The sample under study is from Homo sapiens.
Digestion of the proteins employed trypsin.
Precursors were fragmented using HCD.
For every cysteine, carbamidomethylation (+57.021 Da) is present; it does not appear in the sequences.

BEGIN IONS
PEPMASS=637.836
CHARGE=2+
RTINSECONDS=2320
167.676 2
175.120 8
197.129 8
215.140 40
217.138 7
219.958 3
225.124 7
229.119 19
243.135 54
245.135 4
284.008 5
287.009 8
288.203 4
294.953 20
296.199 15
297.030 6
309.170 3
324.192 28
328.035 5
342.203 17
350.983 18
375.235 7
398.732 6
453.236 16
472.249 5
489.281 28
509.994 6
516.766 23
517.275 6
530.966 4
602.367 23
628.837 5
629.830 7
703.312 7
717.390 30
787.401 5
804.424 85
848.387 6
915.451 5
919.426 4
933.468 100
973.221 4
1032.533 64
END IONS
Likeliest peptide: Q(deam)LVESDINSLR, near certain, 99%
PTMs: deamidation on Q1
Elemental formula: C53H91N15O21
Matched intensity: 79%
Bond coverage: 9 of 10
Species: Homo sapiens
Stretches of unproven order: Q1-L2
Assignments: 175.120 y1, 215.140 a2, 225.124 b2-H2O, 229.119 internal VE, 243.135 b2, 288.203 y2, 324.192 b3-H2O, 342.203 b3, 375.235 y3, 453.236 b4-H2O, 472.249 y4-NH3, 489.281 y4, 516.766 y9++, 602.367 y5, 628.837 precursor-H2O++, 717.390 y6, 787.401 y7-NH3, 804.424 y7, 915.451 y8-H2O, 933.468 y8, 1032.533 y9